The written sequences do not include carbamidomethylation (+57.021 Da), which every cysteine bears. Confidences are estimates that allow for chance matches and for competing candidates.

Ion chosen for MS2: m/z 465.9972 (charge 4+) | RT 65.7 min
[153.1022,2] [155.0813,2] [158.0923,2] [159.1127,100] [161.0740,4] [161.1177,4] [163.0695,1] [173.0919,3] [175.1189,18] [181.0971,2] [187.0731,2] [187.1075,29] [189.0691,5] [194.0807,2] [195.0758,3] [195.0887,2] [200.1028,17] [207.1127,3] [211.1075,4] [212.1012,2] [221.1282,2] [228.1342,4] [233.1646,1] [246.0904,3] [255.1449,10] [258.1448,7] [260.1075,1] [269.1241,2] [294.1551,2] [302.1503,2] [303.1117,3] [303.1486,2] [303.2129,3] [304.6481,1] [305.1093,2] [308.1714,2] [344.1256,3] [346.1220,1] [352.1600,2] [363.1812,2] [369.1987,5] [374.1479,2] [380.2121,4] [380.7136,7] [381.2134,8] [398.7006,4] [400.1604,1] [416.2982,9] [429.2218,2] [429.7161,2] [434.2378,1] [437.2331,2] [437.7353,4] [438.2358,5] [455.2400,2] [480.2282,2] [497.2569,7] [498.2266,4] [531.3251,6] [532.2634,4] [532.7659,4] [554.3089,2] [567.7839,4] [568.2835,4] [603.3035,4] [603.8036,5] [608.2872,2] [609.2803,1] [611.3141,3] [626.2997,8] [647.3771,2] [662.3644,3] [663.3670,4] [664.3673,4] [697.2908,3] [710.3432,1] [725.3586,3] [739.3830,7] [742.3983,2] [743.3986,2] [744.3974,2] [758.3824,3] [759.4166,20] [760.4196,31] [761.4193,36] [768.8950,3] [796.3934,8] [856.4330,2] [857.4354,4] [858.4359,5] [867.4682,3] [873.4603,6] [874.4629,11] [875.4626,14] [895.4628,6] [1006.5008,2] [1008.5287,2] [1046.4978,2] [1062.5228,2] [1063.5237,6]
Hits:
#1 VQPNERVEAVLEQGHR (0.90)
Modifications: none
Formula: C78H129N27O26
Monoisotopic mass: 1859.9602 Da
Precursor error: -0.3 ppm
Explained intensity: 11%
From protein: Pyridoxal phosphate homeostasis protein (SPO3429, Q5LMY3)
Protein positions: 45-60
Organism: Ruegeria pomeroyi
Neutral mass: 1859.960 Da
Residues the ladder does not order: V1-Q2, N4-V10, G14-H15
Fragment matches: 175.1189 y1, 369.1987 y3, 497.2569 y4, 626.2997 y5, 739.3830 y6, 768.8950 y13^2+, 228.1342 b2, 158.0923 y1-17, 480.2282 y4-17, 608.2872 y5-18, 304.6481 y5-18^2+, 211.1075 b2-17, 1006.5008 b9-17

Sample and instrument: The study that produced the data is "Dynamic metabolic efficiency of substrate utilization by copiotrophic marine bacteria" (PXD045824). The study covers Alteromonas macleodii and Ruegeria pomeroyi DSS-3. Cleaved with trypsin. MS instrument: Orbitrap Fusion.